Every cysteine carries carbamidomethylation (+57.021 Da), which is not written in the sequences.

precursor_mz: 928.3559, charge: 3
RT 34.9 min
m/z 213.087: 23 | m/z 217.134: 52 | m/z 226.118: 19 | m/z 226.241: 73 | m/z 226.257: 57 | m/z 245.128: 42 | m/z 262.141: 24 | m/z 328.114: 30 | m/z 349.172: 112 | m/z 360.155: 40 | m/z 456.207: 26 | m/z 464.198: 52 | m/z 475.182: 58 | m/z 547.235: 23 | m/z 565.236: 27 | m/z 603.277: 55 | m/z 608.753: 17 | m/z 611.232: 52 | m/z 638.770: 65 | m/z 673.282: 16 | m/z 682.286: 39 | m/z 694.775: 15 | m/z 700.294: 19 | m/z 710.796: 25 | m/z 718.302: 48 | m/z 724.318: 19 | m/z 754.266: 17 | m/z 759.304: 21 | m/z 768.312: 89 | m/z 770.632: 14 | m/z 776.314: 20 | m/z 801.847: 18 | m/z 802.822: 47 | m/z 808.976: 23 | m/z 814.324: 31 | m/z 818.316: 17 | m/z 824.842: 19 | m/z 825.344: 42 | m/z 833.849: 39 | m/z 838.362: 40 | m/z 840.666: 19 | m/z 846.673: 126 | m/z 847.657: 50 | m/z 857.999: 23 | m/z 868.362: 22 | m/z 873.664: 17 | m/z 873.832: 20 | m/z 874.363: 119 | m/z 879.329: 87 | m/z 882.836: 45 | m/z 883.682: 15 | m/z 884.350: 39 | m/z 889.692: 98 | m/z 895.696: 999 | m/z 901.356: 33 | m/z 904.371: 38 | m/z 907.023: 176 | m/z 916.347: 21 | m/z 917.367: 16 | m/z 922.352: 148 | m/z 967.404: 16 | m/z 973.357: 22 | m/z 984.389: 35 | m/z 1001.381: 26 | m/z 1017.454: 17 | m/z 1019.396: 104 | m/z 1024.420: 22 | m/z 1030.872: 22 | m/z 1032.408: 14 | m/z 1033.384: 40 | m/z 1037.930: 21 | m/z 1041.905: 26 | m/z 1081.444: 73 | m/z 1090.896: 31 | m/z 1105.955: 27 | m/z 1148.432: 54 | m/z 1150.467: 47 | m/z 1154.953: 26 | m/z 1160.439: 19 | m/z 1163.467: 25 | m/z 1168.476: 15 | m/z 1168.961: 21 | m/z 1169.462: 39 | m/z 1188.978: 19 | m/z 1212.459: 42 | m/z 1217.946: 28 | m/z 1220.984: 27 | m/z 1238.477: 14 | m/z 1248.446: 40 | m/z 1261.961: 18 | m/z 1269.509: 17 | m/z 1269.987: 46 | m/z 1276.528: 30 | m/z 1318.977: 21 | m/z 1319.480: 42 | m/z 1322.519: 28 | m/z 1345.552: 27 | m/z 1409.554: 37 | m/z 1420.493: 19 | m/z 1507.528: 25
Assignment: FPDDKDGEDEKSGDS[+79.9663]GGENLM[+15.9949]DSDK (0.98)
Monoisotopic mass: 2782.0437 Da | Bonds covered: 23 of 24 | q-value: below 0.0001 | Precursor neutral mass: 2782.046 Da | Stretches of unproven order: G7-E8
Assigned peaks: 213.087 PD internal, 217.134 a2, 245.128 b2, 262.141 y2, 328.114 PDD internal, 349.172 y3, 360.155 b3, 456.207 PDDK internal, 464.198 y4, 475.182 b4, 547.235 y5-64, 603.277 b5, 611.232 y5, 638.770 b11^2+, 673.282 b12-18^2+, 682.286 b12^2+, 700.294 b6-18, 710.796 b13^2+, 718.302 b6, 724.318 y6, 754.266 y14^2+, 759.304 b14-18^2+, 768.312 b14^2+, 802.822 b15-98^2+, 818.316 y15^2+, 833.849 y16-98^2+, 838.362 y7, 873.832 y16-18^2+, 879.329 y24^3+, 882.836 y16^2+, 895.696 parent-98^3+, 904.371 b8, 907.023 parent-64^3+, 922.352 parent-18^3+, 967.404 y8, 973.357 b18^2+, 984.389 y19-98^2+, 1001.381 b9-18, 1017.454 y10-64, 1019.396 b9, 1024.420 y9, 1033.384 y19^2+, 1037.930 b20-98^2+, 1041.905 y20-98^2+, 1081.444 y10, 1090.896 y20^2+, 1105.955 y21-98^2+, 1148.432 b10, 1150.467 y11-98, 1154.953 y21^2+, 1160.439 b21^2+, 1163.467 y22-98^2+, 1168.961 b22-98^2+, 1169.462 b22-98^2+ M+1, 1212.459 y22^2+, 1217.946 b22^2+, 1220.984 y23-98^2+, 1248.446 y11, 1269.509 y24-98^2+, 1276.528 b11, 1318.977 b24^2+, 1319.480 b24^2+ M+1, 1322.519 y13-98, 1345.552 b12-18, 1409.554 y14-98, 1420.493 y13, 1507.528 y14

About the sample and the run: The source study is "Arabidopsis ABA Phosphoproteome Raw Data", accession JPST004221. The biological source of the sample is Arabidopsis thaliana. Sample details: strain: Col-0; genotype: wild type; material: root; treatment: abscisic acid (ABA); dose: 50 µM; time: 0 min; extract: phosphopeptide enrichment (HAMMOC). The digest was prepared with trypsin. MS/MS on Q Exactive, fragmentation by HCD.